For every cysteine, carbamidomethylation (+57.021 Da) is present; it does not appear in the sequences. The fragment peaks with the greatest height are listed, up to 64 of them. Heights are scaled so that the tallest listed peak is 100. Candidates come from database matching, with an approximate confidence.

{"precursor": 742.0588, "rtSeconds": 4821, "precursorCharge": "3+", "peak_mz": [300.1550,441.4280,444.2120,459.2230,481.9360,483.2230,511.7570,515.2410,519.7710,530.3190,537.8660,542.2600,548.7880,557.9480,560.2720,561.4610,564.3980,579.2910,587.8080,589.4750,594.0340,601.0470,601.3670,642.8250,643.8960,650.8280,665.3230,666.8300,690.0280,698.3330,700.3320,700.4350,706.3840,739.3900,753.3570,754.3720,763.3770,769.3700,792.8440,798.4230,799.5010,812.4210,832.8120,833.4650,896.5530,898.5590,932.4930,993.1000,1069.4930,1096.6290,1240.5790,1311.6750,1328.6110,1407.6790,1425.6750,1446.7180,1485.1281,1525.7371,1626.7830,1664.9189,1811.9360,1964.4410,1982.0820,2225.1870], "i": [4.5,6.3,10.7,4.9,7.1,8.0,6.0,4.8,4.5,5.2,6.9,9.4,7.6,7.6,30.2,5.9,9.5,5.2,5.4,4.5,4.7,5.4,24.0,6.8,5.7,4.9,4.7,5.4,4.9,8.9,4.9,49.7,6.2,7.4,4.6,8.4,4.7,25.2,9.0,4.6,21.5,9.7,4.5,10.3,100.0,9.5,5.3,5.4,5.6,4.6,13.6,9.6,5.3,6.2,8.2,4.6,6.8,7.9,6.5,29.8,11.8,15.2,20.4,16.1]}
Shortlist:
- ELGLM(+15.99)PEKVDEAPVVALIER (strong, 90%)
PTMs: oxidation on M5
Calculated monoisotopic mass: 2223.1821 Da
Precursor error: -12.4 ppm
Observed mass: 2223.155 Da
Labelled peaks: {"y5": 601.3670, "y6": 700.4350, "y7": 799.5010, "y8": 896.5530, "y10": 1096.6290, "y15": 1664.9189, "y16": 1811.9360, "y18": 1982.0820, "b3": 300.1550, "b5": 560.2720, "b13": 1425.6750, "b15 2+": 812.4210, "b5-H2O": 542.2600, "b11-NH3": 1240.5790, "b13-H2O": 1407.6790, "b14-NH3 2+": 754.3720, "internal-PEKVDE": 698.3330}

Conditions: The enzyme used for digestion was trypsin. Mass spectrometer used: timsTOF Pro.